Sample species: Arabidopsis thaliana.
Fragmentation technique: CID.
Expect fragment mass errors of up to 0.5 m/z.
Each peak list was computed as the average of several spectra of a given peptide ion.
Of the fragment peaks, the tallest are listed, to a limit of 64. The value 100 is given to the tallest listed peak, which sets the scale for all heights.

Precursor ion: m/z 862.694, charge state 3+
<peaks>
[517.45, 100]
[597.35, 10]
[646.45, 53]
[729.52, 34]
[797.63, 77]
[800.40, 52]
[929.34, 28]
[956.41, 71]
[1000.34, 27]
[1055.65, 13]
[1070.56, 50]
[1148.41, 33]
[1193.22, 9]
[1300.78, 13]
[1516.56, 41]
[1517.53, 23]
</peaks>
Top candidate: [Dimethyl]-MTEAGPIDLIDDDN[Deamidated]S[Phospho]DEEGGIDK[Dimethyl]
Confidence: 0.55
Alternative assignments: none
Assignments: 517.45 is y5+, 597.35 is b6-H2O+, 646.45 is y6+, 956.41 is b9+